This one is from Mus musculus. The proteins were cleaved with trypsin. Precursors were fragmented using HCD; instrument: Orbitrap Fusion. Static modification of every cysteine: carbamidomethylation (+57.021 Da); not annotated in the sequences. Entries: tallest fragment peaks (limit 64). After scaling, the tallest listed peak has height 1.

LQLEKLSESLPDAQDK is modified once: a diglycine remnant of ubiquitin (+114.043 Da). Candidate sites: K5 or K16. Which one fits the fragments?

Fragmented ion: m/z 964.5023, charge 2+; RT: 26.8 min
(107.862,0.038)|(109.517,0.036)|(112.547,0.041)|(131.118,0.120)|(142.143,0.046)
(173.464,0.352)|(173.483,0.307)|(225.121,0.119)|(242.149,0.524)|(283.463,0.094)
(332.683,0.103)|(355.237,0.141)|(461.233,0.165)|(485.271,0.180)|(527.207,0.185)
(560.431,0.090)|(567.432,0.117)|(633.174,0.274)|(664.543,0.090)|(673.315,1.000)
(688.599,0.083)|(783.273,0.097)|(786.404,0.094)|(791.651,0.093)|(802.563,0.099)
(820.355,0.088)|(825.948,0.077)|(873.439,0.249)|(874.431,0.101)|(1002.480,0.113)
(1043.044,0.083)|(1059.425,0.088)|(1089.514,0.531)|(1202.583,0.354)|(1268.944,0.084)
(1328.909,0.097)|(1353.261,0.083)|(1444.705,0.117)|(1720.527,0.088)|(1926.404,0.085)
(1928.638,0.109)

Agreement with y6+ at 673.315, y10+ at 1089.514 and y11+ at 1202.583 is found for K5 but not for K16. LQLEK(+114.04)LSESLPDAQDK, modified at K5.

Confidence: firm, 99%
Labelled peaks: y6+ 673.315; y10+ 1089.514; b2+ 242.149; y11+ 1202.583; y8+ 873.439; internal LEK(+114.04) 485.271; y4+ 461.233; b3+ 355.237; b2-NH3+ 225.121; y12+ 1444.705; y9+ 1002.480; y7+ 786.404